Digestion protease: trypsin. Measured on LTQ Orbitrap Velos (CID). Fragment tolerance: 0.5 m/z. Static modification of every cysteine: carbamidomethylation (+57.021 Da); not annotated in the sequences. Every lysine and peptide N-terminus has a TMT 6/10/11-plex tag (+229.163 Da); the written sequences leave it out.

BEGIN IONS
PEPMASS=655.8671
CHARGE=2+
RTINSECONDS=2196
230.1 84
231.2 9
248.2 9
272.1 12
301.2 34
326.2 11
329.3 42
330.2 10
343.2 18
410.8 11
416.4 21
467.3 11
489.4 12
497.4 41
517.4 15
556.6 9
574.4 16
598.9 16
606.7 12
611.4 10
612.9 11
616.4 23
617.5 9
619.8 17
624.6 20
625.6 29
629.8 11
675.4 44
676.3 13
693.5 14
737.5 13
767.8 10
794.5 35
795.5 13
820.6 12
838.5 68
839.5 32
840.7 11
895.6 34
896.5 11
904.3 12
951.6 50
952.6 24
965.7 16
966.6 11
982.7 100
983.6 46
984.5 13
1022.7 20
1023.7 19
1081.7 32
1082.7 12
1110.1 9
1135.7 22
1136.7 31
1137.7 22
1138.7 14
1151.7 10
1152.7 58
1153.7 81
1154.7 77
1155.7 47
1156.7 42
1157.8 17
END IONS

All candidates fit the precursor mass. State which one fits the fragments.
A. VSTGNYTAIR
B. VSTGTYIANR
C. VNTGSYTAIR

Answer: B

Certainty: 0.99
Annotation: a1 301.2 | b1 329.3 | y3-17 343.2 | b2 416.4 | a3 489.4 | b3 517.4 | b4 574.4 | b5 675.4 | b5 iso1 676.3 | y6 737.5 | y7 794.5 | y7 iso1 795.5 | b6-18 820.6 | b6 838.5 | b6 iso1 839.5 | y8 895.6 | y8 iso1 896.5 | b7 951.6 | b7 iso1 952.6 | y9 982.7 | y9 iso1 983.6 | b8 1022.7 | b9 1136.7 | b9 iso1 1137.7